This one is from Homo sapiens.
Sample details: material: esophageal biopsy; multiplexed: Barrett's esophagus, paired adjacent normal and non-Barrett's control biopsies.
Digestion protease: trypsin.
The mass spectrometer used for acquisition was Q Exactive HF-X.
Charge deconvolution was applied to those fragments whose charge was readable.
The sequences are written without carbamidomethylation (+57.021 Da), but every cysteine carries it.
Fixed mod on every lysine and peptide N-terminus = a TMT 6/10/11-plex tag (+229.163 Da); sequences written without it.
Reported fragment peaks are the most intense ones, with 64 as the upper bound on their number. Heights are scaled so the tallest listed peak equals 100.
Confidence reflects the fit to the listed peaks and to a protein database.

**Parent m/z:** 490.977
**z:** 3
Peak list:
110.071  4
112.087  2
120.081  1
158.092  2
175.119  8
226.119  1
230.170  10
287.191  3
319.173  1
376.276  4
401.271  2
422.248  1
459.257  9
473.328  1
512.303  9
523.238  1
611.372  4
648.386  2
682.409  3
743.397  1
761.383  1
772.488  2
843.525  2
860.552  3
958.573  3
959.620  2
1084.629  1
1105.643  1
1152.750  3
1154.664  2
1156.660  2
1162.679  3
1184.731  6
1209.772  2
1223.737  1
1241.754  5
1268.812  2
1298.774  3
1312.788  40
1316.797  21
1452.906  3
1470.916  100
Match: GPQVALKGSR, very strong
Mods: only the fixed ones | Monoisotopic mass: 1469.9084 Da | Explained intensity: 57% | Protein match: Neuroblast differentiation-associated protein AHNAK (AHNAK, Q09666) | Organism: Homo sapiens
Labelled peaks: {"112.09": "imm(R-NH3)", "158.09": "y1-NH3", "175.12": "y1", "230.17": "cleaved tag", "287.19": "b1", "319.17": "y3", "512.30": "b3", "611.37": "b4", "682.41": "b5", "772.49": "y5-NH3", "843.53": "y6-NH3", "860.55": "y6", "959.62": "y7", "1152.75": "b7", "1184.73": "y9", "1209.77": "b8", "1470.92": "precursor"}